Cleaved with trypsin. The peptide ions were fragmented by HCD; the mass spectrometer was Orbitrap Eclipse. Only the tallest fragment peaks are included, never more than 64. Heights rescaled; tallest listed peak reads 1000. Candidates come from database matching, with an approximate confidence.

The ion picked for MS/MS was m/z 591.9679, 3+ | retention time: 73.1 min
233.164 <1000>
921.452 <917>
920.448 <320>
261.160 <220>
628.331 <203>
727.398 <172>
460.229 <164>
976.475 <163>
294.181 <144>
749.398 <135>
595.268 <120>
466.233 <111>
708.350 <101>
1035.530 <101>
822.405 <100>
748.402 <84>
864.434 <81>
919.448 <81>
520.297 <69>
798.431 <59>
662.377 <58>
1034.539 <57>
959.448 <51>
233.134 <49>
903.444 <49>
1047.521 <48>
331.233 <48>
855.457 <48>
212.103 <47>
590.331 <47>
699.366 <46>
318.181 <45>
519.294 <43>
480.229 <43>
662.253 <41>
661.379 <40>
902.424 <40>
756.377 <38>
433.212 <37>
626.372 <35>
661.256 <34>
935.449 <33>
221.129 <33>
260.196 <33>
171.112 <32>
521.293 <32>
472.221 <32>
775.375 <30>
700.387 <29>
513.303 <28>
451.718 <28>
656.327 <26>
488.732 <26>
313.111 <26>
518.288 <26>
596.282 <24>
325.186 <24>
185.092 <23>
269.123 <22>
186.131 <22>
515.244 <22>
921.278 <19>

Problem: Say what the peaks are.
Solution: b6 = 628.33, b7 = 727.40, y8++ = 460.23, y9 = 976.48, y2 = 294.18, y5 = 595.27, y4 = 466.23, y6 = 708.35, y7 = 822.41, y8 = 919.45, b8 = 798.43, y9-NH3 = 959.45, y10 = 1047.52, b9 = 855.46, b12++ = 590.33, y9-NH3++ = 480.23, y8-NH3 = 902.42, b5 = 513.30, y8-NH3++ = 451.72, y9++ = 488.73, internal PNL = 325.19, internal GPN = 269.12, y10-H2O++ = 515.24

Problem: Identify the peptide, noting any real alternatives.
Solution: VKGDLDVAGPNLEGDFK (0.99)
Apparently also in the isolation window: FLGDSAAGMAIK, 2+, precursor 590.80. Ions: y2 = 260.20, b2 = 261.16, b3 = 318.18, y3 = 331.23, y5 = 519.29, y8 = 748.40, y10 = 920.45